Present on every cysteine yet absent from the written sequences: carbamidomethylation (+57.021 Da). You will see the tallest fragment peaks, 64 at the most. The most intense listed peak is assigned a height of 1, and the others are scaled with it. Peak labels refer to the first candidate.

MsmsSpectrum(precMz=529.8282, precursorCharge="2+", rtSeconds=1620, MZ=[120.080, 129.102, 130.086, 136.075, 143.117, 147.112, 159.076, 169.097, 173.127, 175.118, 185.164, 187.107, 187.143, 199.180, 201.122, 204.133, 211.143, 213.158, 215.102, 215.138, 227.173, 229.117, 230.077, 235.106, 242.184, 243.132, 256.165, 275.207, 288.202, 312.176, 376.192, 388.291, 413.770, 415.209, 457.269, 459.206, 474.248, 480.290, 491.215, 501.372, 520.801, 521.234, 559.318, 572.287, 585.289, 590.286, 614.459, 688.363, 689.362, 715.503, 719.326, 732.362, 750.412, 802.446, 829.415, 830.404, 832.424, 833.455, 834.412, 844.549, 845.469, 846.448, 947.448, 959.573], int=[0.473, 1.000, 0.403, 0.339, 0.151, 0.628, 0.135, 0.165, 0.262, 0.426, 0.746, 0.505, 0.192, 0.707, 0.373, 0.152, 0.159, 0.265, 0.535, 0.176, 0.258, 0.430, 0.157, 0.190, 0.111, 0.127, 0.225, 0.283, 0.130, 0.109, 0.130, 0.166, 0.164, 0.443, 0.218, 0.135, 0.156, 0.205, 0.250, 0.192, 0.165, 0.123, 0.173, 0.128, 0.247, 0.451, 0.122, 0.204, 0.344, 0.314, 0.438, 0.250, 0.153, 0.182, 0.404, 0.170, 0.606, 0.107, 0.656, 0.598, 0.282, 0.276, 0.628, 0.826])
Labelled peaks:
147.112  y1 +K
275.207  y2 +K
388.291  y3 +L
501.372  y4 +L
614.459  y5 +I
715.503  y6 +T
844.549  y7 +E
959.573  y8 +D
480.290  y8++
215.102  b2 +VD
129.102  y1-H2O
130.086  y1-NH3
413.770  y7-H2O++
187.107  a2
459.206  int DETI
Candidate sequences:
1. VDETILLKK (prob. 99%)
Molecular formula: C48H87N11O15 | Intensity explained: 31% | Bond coverage: 8 of 8 | From protein: COP9/Signalosome and eIF3 complex-shared subunit 1 (cif-1, Q94261) | Protein positions: 279-287 | Taxon: Caenorhabditis elegans | Precursor neutral mass: 1057.642 Da | Residues the ladder does not order: none

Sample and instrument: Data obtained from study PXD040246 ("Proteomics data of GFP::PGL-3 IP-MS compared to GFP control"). Biological source: Caenorhabditis elegans. Proteins were digested with trypsin. Instrument used: Orbitrap Exploris 480. Fragmentation used: HCD.